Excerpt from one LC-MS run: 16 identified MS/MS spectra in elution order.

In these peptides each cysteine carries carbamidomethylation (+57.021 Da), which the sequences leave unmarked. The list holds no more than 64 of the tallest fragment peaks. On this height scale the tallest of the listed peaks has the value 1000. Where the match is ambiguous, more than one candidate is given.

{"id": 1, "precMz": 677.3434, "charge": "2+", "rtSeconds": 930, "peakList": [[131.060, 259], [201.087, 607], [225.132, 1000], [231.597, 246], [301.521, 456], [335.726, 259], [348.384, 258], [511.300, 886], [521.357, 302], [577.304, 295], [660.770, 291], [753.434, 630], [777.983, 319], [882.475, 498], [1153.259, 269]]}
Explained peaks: 753.43 is y7; 882.48 is y8 +E; 577.30 is y11^2 +AEA; 201.09 is b2 +EA
Call: EAAEAEGKPAPQR
ID confidence: probable, 90%
Monoisotopic mass: 1352.6684 Da | Observed mass: 1352.672 Da

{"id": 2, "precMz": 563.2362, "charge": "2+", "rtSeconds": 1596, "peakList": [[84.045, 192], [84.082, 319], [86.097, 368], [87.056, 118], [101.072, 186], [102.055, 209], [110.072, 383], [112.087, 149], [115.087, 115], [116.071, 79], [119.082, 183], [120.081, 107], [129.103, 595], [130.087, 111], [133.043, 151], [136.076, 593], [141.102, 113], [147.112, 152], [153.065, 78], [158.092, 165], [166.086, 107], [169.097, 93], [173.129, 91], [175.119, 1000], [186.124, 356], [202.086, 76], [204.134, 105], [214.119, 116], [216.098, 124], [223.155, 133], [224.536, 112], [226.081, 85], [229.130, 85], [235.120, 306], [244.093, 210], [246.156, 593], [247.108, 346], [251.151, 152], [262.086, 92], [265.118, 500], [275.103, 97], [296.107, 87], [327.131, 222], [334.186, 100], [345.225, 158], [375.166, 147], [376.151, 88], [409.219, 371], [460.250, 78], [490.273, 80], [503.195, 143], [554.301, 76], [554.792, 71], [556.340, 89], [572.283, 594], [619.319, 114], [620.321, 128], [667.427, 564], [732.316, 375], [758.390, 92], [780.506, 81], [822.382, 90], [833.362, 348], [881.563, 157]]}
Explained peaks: 175.12 is y1 +R; 246.16 is y2 +A; 409.22 is y3 +Y; 572.28 is y4 +Y; 732.32 is y5 +C; 833.36 is y6 +T; 158.09 is y1-NH3; 229.13 is y2-NH3; 275.10 is b2-H2O; 376.15 is b3-H2O; 102.06 is a1; 265.12 is a2; 84.05 is immonium E-H2O; 112.09 is immonium R-NH3; 133.04 is immonium C(cam); 136.08 is immonium Y
Call: EYTCYYAR
ID confidence: secure, 99%
Monoisotopic mass: 1124.4597 Da | Observed mass: 1124.458 Da

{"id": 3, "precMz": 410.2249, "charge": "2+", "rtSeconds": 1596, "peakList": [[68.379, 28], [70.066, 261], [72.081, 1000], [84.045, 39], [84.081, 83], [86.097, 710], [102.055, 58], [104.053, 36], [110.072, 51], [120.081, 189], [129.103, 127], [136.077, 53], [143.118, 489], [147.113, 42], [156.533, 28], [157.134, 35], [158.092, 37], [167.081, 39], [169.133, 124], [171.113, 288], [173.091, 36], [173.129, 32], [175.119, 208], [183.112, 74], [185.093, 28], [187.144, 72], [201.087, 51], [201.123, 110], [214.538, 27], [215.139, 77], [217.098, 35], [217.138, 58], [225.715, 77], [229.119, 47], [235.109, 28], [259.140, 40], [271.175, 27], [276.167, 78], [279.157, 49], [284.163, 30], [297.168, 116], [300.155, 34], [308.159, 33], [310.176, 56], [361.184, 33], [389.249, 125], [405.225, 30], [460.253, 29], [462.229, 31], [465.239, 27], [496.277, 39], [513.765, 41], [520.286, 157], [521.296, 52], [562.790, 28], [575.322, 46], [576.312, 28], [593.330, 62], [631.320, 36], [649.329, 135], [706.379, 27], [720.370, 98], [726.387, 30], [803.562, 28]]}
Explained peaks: 175.12 is y1 +R; 276.17 is y2 +T; 389.25 is y3 +L; 520.29 is y4 +M; 649.33 is y5 +E; 720.37 is y6 +A; 171.11 is b2 +VA; 300.16 is b3 +E; 158.09 is y1-NH3; 259.14 is y2-NH3; 631.32 is y5-H2O; 143.12 is a2; 173.09 is int(AE-CO); 187.14 is int(LT-CO); 201.09 is int(AE); 215.14 is int(LT); 72.08 is immonium V; 84.05 is immonium E-H2O; 86.10 is immonium L/I; 102.06 is immonium E; 104.05 is immonium M
Call: VAEMLTR
ID confidence: secure, 99%
Monoisotopic mass: 818.4320 Da | Observed mass: 818.435 Da

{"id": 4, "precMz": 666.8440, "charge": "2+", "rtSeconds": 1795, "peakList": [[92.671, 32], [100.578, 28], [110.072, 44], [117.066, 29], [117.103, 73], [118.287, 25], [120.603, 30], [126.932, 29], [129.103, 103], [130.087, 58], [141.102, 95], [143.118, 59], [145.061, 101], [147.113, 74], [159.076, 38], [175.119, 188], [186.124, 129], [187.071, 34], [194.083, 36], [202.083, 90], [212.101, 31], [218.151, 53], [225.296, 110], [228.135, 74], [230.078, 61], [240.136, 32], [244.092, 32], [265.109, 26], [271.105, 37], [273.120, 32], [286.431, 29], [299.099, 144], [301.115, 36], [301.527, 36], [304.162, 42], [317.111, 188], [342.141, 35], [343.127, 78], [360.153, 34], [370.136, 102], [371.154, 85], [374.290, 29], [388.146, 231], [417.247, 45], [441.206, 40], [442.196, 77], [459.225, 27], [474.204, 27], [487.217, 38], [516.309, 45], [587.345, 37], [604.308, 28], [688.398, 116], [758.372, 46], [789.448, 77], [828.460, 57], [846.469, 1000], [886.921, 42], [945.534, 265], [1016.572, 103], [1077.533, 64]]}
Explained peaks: 175.12 is y1 +R; 304.16 is y2 +E; 417.25 is y3 +I; 516.31 is y4 +V; 587.35 is y5 +A; 688.40 is y6 +T; 789.45 is y7 +T; 846.47 is y8 +G; 945.53 is y9 +V; 1016.57 is y10 +A; 145.06 is b2 +SG; 202.08 is b3 +G; 317.11 is b4 +D; 388.15 is b5 +A; 487.22 is b6 +V; 828.46 is y8-H2O; 299.10 is b4-H2O; 370.14 is b5-H2O; 117.07 is a2; 360.15 is a5; 159.08 is int(GT); 187.07 is int(DA); 228.14 is int(AVG); 230.08 is int(GGD); 244.09 is int(GDA); 301.12 is int(GGDA)
Call: SGGDAVGTTAVIER
ID confidence: secure, 99%
Monoisotopic mass: 1331.6681 Da | Observed mass: 1331.673 Da

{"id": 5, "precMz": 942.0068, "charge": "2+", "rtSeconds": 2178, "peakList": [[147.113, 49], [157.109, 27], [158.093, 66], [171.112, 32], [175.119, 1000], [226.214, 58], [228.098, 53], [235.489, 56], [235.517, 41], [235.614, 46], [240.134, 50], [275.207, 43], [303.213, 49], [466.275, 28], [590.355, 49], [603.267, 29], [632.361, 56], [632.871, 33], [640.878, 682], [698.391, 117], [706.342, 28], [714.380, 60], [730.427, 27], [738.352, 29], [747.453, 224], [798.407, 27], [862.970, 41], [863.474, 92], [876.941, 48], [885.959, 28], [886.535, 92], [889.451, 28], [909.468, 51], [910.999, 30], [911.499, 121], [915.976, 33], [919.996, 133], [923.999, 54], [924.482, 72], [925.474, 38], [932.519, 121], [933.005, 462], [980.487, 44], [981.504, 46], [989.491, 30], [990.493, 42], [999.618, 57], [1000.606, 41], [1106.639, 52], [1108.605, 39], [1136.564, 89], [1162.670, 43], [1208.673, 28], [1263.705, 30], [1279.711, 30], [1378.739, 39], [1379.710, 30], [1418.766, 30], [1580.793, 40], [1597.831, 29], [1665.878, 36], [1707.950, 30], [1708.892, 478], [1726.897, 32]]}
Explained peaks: 175.12 is y1 +R; 303.21 is y2 +K; 466.28 is y3 +Y; 747.45 is y6 +PLA; 590.36 is y9^2 +YIR; 640.88 is y10^2 +T; 698.39 is y11^2 +D; 171.11 is b2 +IG; 603.27 is b6; 1136.56 is b10; 1580.79 is b14; 1708.89 is b15 +K; 157.11 is y1-H2O; 158.09 is y1-NH3; 730.43 is y6-NH3; 886.54 is y7-NH3; 999.62 is y8-NH3; 1162.67 is y9-NH3; 1263.71 is y10-NH3; 632.36 is y10-NH3^2; 1378.74 is y11-NH3; 876.94 is y15-NH3^2; 933.01 is prec-H2O^2
Call: IGTSEDTYIRPLAYKR
ID confidence: secure, 99%
Monoisotopic mass: 1881.9949 Da | Observed mass: 1881.999 Da

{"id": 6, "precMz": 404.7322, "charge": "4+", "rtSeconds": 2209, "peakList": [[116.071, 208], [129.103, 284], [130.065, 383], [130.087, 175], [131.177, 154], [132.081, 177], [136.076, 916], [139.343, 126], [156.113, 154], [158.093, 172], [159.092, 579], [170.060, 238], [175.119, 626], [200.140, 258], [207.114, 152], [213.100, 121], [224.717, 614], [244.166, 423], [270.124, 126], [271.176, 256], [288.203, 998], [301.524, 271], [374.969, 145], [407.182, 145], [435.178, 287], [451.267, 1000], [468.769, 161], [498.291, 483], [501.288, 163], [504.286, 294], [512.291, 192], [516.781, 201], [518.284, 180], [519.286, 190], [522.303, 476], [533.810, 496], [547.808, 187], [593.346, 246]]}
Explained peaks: 175.12 is y1 +R; 288.20 is y2 +L; 451.27 is y3 +Y; 522.30 is y4 +A; 593.35 is y5 +A; 501.29 is y13^3; 512.29 is b9^2; 547.81 is b10^2 +A; 158.09 is y1-NH3; 271.18 is y2-NH3; 200.14 is a2; 136.08 is immonium Y
Call: NIDRTRPGLAAYLR
ID confidence: probable, 90%
Monoisotopic mass: 1614.8954 Da | Observed mass: 1614.900 Da

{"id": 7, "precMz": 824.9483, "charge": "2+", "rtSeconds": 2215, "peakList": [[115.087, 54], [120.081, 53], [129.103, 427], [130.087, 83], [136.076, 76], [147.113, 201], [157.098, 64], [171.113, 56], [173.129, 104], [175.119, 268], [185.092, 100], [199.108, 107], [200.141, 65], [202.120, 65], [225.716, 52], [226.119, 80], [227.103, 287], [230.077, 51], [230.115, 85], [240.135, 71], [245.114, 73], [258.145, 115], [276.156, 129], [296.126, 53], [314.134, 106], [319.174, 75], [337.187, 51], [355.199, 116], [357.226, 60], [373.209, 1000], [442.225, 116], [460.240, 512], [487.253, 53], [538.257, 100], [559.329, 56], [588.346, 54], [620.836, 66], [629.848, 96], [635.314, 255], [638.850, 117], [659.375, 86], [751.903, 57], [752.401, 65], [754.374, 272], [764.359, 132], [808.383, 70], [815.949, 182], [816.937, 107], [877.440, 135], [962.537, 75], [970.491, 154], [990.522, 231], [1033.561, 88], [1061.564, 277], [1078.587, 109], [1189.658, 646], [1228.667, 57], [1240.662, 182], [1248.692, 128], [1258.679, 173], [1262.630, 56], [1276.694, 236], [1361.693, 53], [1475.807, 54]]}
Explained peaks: 147.11 is y1 +K; 276.16 is y2 +E; 373.21 is y3 +P; 460.24 is y4 +S; 659.38 is y6 +AK; 357.23 is b3 +SIR; 635.31 is b5 +YD; 764.36 is b6 +E; 877.44 is b7 +L; 990.52 is b8 +L; 1061.56 is b9 +A; 1189.66 is b10 +K; 1276.69 is b11 +S; 638.85 is b11^2; 751.90 is b13^2 +PE; 129.10 is y1-H2O; 130.09 is y1-NH3; 258.15 is y2-H2O; 355.20 is y3-H2O; 442.23 is y4-H2O; 487.25 is b8-NH3^2; 1258.68 is b11-H2O; 629.85 is b11-H2O^2; 173.13 is a2; 962.54 is a8; 1248.69 is a11; 815.95 is prec-H2O^2; 157.10 is int(SP-CO); 185.09 is int(SP); 199.11 is int(PE-CO); 200.14 is int(AK); 227.10 is int(PE); 296.13 is int(SPE-H2O); 314.13 is int(SPE); 136.08 is immonium Y; 752.40 is b13^2 iso1
Call: SIRYDELLAKSPEK
ID confidence: secure, 99%
Monoisotopic mass: 1647.8832 Da | Observed mass: 1647.882 Da

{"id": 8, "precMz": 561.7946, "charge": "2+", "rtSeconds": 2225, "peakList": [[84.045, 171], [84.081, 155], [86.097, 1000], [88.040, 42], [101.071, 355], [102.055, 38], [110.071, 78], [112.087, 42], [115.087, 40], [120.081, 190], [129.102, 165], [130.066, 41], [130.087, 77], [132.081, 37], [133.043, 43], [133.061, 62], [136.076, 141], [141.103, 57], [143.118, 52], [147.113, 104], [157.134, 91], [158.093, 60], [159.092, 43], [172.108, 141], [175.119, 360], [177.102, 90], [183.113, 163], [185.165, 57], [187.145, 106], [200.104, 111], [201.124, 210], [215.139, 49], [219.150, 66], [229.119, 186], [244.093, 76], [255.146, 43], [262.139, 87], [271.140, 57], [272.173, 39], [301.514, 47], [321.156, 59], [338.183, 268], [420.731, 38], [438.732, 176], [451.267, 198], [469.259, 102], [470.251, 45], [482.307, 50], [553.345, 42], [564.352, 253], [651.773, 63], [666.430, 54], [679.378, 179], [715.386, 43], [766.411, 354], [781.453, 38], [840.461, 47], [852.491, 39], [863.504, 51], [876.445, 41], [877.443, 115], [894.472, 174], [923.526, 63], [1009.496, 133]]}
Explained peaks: 175.12 is y1 +R; 338.18 is y2 +Y; 451.27 is y3 +I; 564.35 is y4 +L; 679.38 is y5 +D; 766.41 is y6 +S; 894.47 is y7 +Q; 1009.50 is y8 +D; 229.12 is b2 +LD; 158.09 is y1-NH3; 321.16 is y2-NH3; 877.44 is y7-NH3; 438.73 is y7-H2O^2; 201.12 is a2; 244.09 is int(DQ); 84.05 is immonium Q-NH3; 86.10 is immonium L/I; 88.04 is immonium D; 101.07 is immonium Q; 112.09 is immonium R-NH3; 136.08 is immonium Y
Call: LDQSDLIYR
ID confidence: secure, 99%
Monoisotopic mass: 1121.5717 Da | Observed mass: 1121.575 Da

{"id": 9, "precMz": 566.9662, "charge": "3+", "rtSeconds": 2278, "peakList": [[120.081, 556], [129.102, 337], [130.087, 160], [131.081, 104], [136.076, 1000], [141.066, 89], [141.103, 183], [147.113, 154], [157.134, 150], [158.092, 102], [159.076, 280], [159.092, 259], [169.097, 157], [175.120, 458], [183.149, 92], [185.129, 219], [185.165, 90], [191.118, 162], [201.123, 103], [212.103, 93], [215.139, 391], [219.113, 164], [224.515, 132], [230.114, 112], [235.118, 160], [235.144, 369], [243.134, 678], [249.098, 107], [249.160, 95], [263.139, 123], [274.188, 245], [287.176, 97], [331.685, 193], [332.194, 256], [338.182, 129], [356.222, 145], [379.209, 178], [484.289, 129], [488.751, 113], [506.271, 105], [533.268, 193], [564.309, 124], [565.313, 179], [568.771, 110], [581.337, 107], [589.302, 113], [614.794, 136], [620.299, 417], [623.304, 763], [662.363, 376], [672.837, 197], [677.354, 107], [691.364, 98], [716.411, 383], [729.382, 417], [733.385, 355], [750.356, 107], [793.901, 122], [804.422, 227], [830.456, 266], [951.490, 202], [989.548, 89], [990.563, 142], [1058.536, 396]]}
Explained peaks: 147.11 is y1 +K; 1058.54 is y10; 263.14 is b2 +VY; 620.30 is b11^2; 129.10 is y1-H2O; 130.09 is y1-NH3; 201.12 is y2-NH3; 589.30 is y11-H2O^2; 235.14 is a2; 136.08 is immonium Y
Call: VYIQHPTLGDDELAK
ID confidence: probable, 90%
Monoisotopic mass: 1697.8625 Da | Observed mass: 1697.877 Da

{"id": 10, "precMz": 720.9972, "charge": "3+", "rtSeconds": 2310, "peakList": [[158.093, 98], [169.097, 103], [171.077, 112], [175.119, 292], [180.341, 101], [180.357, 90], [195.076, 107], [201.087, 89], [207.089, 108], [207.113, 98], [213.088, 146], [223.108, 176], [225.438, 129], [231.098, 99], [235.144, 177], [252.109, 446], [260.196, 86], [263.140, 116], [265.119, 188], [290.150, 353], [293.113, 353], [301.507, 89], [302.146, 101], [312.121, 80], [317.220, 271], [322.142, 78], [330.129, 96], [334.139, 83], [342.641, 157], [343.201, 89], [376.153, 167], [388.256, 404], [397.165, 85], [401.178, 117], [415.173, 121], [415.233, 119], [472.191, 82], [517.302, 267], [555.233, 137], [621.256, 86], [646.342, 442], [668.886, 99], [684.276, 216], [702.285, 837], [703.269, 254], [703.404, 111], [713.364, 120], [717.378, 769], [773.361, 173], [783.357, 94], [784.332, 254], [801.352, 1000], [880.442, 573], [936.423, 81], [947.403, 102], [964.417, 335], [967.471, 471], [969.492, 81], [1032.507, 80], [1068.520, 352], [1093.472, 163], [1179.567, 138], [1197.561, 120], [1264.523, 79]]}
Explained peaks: 260.20 is y2 +IK; 317.22 is y3 +G; 388.26 is y4 +A; 517.30 is y5 +E; 646.34 is y6 +E; 717.38 is y7 +A; 880.44 is y8 +Y; 967.47 is y9 +S; 1068.52 is y10 +T; 1197.56 is y11 +E; 252.11 is b2 +HN; 415.17 is b3 +Y; 472.19 is b4 +G; 702.29 is b6 +TE; 801.35 is b7 +V; 401.18 is b7^2; 964.42 is b8 +Y; 397.17 is b3-H2O; 555.23 is b5-H2O; 684.28 is b6-H2O; 342.64 is b6-H2O^2; 784.33 is b7-NH3; 1264.52 is b11-NH3; 773.36 is a7; 936.42 is a8; 201.09 is int(AE); 213.09 is int(TE-H2O); 231.10 is int(TE); 235.14 is int(VY-CO); 263.14 is int(VY); 265.12 is int(YE-CO); 293.11 is int(YE); 312.12 is int(AEE-H2O); 322.14 is int(YGT); 330.13 is int(AEE)
Call: HNYGTEVYETSYAEEAGIK
ID confidence: secure, 99%
Monoisotopic mass: 2159.9647 Da | Observed mass: 2159.970 Da

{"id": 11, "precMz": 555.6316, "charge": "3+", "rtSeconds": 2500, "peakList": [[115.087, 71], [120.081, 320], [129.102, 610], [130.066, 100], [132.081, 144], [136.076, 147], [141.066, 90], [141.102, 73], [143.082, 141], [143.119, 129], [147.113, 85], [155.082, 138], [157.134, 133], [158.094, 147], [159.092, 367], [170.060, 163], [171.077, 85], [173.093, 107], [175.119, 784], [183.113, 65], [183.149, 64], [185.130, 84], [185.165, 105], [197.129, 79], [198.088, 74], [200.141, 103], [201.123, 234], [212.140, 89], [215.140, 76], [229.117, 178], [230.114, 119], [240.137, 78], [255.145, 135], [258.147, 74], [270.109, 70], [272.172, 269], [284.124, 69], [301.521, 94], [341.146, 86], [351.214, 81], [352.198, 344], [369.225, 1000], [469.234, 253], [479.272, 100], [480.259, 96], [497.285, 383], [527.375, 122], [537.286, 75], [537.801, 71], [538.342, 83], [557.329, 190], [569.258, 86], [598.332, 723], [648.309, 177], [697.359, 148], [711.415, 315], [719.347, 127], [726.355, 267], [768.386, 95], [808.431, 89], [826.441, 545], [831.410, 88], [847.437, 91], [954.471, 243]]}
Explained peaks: 175.12 is y1 +R; 272.17 is y2 +P; 369.23 is y3 +P; 497.29 is y4 +Q; 598.33 is y5 +T; 711.42 is y6 +L; 826.44 is y7 +D; 726.36 is b7; 954.47 is b9 +LD; 697.36 is b13^2; 158.09 is y1-NH3; 255.15 is y2-NH3; 351.21 is y3-H2O; 352.20 is y3-NH3; 479.27 is y4-H2O; 480.26 is y4-NH3; 808.43 is y7-H2O; 155.08 is int(GP); 157.13 is int(AL-CO); 185.13 is int(AL); 197.13 is int(LT-H2O); 200.14 is int(AK); 201.12 is int(LD-CO); 215.14 is int(LT); 229.12 is int(LD); 230.11 is int(TQ); 270.11 is int(GPD); 284.12 is int(PDA); 341.15 is int(GPDA); 159.09 is immonium W
Call: WAKGPDALDLTQPPR
ID confidence: secure, 99%
Monoisotopic mass: 1663.8682 Da | Observed mass: 1663.873 Da

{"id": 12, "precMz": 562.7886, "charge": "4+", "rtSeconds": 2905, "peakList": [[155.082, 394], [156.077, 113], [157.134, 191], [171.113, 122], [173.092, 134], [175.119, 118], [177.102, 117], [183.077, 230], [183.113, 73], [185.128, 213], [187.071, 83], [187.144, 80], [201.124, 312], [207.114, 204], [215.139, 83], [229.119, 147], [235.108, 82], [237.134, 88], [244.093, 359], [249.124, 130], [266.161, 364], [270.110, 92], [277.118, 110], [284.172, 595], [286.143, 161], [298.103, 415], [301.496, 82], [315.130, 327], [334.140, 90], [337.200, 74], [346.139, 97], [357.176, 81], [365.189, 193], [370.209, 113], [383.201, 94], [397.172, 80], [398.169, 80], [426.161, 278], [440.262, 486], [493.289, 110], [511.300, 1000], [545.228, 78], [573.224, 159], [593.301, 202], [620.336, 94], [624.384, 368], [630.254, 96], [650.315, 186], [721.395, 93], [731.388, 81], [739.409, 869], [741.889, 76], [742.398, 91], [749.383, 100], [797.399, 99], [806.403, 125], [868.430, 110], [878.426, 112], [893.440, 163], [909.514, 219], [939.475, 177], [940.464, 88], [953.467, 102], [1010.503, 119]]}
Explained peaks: 284.17 is y2 +HK; 440.26 is y4 +GV; 511.30 is y5 +A; 624.38 is y6 +I; 739.41 is y7 +D; 370.21 is y7^2; 909.51 is y9 +GI; 266.16 is y2-H2O; 721.40 is y7-H2O; 742.40 is y14-H2O^2; 183.08 is b2-H2O; 298.10 is b3-H2O; 426.16 is b4-H2O; 630.25 is b6-H2O; 173.09 is a2; 157.13 is int(IA-CO); 171.11 is int(GI); 185.13 is int(IA); 187.07 is int(AD); 201.12 is int(ID-CO); 207.11 is int(SF-CO); 229.12 is int(ID); 235.11 is int(SF); 237.13 is int(VH); 244.09 is int(DQ); 249.12 is int(FE-CO); 277.12 is int(FE); 315.13 is int(ADQ); 334.14 is int(FEG); 357.18 is int(DIAG)
Call: EADQFGVKTSFEGIDIAGVHK
ID confidence: probable, 90%
Monoisotopic mass: 2247.1172 Da | Observed mass: 2247.125 Da

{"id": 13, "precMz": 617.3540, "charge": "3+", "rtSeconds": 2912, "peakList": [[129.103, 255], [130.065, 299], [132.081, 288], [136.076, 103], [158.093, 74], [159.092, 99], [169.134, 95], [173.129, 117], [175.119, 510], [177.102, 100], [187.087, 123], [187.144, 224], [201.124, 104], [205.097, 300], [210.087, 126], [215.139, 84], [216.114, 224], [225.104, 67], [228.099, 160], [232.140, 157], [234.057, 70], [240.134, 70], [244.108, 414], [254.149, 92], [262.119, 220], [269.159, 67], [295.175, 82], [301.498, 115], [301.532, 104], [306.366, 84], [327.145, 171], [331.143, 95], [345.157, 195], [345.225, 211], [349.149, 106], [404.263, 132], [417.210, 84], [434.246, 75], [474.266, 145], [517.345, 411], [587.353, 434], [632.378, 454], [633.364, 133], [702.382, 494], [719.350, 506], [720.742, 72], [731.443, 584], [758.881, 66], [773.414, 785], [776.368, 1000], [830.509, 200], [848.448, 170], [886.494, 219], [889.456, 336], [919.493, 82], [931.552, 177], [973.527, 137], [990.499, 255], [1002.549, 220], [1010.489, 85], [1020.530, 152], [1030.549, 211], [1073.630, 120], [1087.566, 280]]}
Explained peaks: 175.12 is y1 +R; 404.26 is y3 +TK; 517.35 is y4 +I; 632.38 is y5 +D; 731.44 is y6 +V; 830.51 is y7 +V; 931.55 is y8 +T; 1073.63 is y10 +AA; 848.45 is b8; 919.49 is b9 +A; 1020.53 is b10 +T; 158.09 is y1-NH3; 136.08 is immonium Y
Call: KALYETAAATVVDITKR
ID confidence: secure, 99%
Monoisotopic mass: 1849.0309 Da | Observed mass: 1849.040 Da
Likely co-fragmented peptide: FGGSLADLEAVR/2 at m/z 617.83, with 205.10 is b2; 262.12 is b3; 345.23 is y3; 349.15 is b4; 474.27 is y4; 587.35 is y5; 702.38 is y6; 773.41 is y7; 886.49 is y8; 973.53 is y9; 1030.55 is y10

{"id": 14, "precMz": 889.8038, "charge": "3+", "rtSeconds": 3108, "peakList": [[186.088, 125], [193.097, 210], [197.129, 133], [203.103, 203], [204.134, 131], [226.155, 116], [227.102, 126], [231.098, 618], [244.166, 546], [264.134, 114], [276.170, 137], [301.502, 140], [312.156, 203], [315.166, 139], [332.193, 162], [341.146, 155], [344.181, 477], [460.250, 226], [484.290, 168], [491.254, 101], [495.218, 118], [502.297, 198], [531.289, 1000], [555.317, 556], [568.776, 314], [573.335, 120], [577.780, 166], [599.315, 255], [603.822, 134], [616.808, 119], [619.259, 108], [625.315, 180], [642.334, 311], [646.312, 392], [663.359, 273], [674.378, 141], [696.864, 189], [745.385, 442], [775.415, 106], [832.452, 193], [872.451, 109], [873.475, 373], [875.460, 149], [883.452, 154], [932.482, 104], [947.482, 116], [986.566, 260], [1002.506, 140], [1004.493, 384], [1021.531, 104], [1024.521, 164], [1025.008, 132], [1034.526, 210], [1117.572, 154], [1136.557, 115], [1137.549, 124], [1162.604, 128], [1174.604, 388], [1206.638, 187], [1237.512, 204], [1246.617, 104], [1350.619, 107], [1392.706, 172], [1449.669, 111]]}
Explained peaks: 204.13 is y2 +GK; 332.19 is y3 +Q; 502.30 is y5 +GI; 573.34 is y6 +A; 674.38 is y7 +T; 832.45 is y9 +GT; 947.48 is y10 +D; 1004.49 is y11 +G; 1117.57 is y12 +L; 1174.60 is y13 +G; 642.33 is b6; 577.78 is b11^2; 315.17 is y3-NH3; 1136.56 is b11-H2O; 568.78 is b11-H2O^2; 341.15 is int(PEN)
Call: QRANATPENATILLGLGDGTTAGIQGK
ID confidence: probable, 90%
Monoisotopic mass: 2666.3988 Da | Observed mass: 2666.390 Da

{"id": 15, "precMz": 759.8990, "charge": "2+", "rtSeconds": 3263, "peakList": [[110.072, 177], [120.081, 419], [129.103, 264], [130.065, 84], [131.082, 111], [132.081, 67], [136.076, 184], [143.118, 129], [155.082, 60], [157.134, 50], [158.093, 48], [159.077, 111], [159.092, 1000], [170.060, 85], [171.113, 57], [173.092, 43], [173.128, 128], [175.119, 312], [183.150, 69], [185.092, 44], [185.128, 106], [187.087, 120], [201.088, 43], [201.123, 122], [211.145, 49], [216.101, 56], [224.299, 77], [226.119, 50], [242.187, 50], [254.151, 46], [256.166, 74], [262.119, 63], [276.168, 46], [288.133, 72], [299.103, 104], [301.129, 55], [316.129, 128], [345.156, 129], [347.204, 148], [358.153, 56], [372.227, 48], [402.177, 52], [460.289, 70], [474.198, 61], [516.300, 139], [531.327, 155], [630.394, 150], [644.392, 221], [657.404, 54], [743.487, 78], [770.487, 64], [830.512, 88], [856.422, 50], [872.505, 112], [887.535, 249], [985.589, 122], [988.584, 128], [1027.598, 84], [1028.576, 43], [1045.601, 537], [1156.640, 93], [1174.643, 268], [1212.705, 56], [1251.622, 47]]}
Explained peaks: 175.12 is y1 +R; 276.17 is y2 +T; 347.20 is y3 +A; 460.29 is y4 +L; 531.33 is y5 +A; 630.39 is y6 +V; 743.49 is y7 +L; 830.51 is y8 +S; 887.54 is y9 +G; 988.58 is y10 +T; 1045.60 is y11 +G; 1174.64 is y12 +E; 159.08 is b2 +SA; 345.16 is b3 +W; 474.20 is b4 +E; 158.09 is y1-NH3; 1027.60 is y11-H2O; 1028.58 is y11-NH3; 1156.64 is y12-H2O; 131.08 is a2; 143.12 is int(VA-CO); 155.08 is int(AT-H2O); 157.13 is int(AL-CO); 171.11 is int(VA); 173.09 is int(AT); 173.13 is int(SL-CO); 185.13 is int(AL); 201.12 is int(SL); 256.17 is int(ALA); 288.13 is int(WE-CO); 316.13 is int(WE); 159.09 is immonium W
Call: SAWEGTGSLVALATR
ID confidence: secure, 99%
Monoisotopic mass: 1517.7838 Da | Observed mass: 1517.783 Da

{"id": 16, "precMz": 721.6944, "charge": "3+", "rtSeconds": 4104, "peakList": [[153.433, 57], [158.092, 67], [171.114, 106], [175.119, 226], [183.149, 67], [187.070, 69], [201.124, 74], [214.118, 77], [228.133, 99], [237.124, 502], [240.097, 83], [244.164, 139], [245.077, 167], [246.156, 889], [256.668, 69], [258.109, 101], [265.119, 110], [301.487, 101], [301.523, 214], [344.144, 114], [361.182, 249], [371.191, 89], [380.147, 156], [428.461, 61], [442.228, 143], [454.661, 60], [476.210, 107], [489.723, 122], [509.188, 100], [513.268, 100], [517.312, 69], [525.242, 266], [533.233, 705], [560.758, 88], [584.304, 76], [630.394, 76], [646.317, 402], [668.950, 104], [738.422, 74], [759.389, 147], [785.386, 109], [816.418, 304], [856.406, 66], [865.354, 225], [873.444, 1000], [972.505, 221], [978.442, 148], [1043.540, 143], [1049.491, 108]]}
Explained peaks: 175.12 is y1 +R; 246.16 is y2 +A; 361.18 is y3 +D; 476.21 is y4 +D; 533.23 is y5 +G; 646.32 is y6 +L; 759.39 is y7 +L; 816.42 is y8 +G; 873.44 is y9 +G; 972.51 is y10 +V; 1043.54 is y11 +A; 265.12 is b2 +TY; 380.15 is b3 +D; 509.19 is b4 +E; 865.35 is b8; 978.44 is b9 +L; 1049.49 is b10 +A; 158.09 is y1-NH3; 856.41 is y9-NH3; 513.27 is y11-H2O^2; 584.30 is y13-H2O^2; 237.12 is a2; 171.11 is int(VA); 187.07 is int(AD); 214.12 is int(AAA); 228.13 is int(AVG); 245.08 is int(DE); 258.11 is int(AAD); 344.14 is int(DEV); 371.19 is int(EVAA)
Call: TYDEVAADLAAAVGGLLGDDAR
ID confidence: secure, 99%
Monoisotopic mass: 2162.0491 Da | Observed mass: 2162.061 Da

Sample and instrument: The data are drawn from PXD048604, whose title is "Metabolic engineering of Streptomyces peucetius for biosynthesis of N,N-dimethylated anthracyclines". Taxonomy: Streptomyces peucetius subsp. caesius. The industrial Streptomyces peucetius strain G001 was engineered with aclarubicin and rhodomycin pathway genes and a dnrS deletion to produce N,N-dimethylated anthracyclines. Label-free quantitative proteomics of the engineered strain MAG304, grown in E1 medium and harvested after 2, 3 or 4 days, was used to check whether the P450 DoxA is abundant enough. Protease used: trypsin. The fragmentation method was HCD, and the measurements were made on Q Exactive HF.